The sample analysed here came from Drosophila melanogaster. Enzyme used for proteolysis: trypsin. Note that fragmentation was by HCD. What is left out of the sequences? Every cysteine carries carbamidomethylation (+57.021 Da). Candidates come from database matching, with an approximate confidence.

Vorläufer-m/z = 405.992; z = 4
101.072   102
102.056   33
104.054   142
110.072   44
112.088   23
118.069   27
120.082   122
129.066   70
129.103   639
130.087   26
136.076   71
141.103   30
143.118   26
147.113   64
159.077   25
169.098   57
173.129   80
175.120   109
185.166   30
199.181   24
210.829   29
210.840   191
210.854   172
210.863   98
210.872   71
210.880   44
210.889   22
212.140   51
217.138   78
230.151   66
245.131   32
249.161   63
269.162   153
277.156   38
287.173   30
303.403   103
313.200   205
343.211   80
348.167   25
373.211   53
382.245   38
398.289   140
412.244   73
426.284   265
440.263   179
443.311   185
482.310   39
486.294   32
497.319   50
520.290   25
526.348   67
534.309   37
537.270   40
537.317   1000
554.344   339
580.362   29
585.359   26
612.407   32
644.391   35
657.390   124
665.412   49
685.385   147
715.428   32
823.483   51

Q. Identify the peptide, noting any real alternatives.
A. RVGLQMLGTKPPPAR (confidence 99%)

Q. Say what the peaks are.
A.
  175.120 y1
  343.211 y3
  440.263 y4
  537.317 y5
  269.162 y5^2
  665.412 y6
  823.483 y8
  412.244 y8^2
  534.309 y10^2
  313.200 b3
  426.284 b4
  554.344 b5
  685.385 b6
  520.290 y5-NH3
  398.289 a4
  526.348 a5
  657.390 a6
  141.103 int PA-CO
  159.077 int GT
  169.098 int PA
  212.140 int TK-H2O
  217.138 int ML-CO
  230.151 int TK
  245.131 int ML
  287.173 int GTK
  101.072 imm Q
  104.054 imm M
  112.088 imm R-NH3

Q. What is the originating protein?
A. Aminomethyltransferase (Gcst, Q5BII9), residues 322 to 336.

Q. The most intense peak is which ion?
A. The m/z 537.317 peak is y5, meaning the last 5 residues (PPPAR), charge 1+.

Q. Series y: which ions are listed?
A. y1, y3, y4, y5, y6, y8 and y10.

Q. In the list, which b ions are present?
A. b3, b4, b5 and b6.